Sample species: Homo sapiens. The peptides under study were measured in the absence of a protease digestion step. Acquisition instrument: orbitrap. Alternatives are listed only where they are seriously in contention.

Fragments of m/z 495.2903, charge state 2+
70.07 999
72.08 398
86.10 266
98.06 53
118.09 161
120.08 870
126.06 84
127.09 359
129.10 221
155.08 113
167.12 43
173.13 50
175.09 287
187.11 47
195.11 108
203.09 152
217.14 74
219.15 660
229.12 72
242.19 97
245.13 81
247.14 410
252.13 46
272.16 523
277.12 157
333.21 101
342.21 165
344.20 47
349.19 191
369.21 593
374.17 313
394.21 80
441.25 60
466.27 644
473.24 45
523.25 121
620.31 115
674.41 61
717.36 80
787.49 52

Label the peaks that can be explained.
118.09 (y1 +V), 333.21 (y3 +KS), 674.41 (y6 +DLL), 787.49 (y7 +L), 203.09 (b2 +AM), 187.11 (y2-H2O), 175.09 (a2), 72.08 (Imm-V), 86.10 (Imm-L/I)

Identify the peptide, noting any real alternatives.
AMLDLLKSV [0.98]

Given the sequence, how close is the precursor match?
The deviation from the calculated m/z of 495.2886 is +3.4 ppm.

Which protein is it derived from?
Proto-oncogene DBL (MCF2, P10911), residues 664 to 672.

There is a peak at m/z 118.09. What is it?
The ion at m/z 118.09 is y1, corresponding to the last residue (V), charge 1+.

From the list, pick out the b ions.
b2.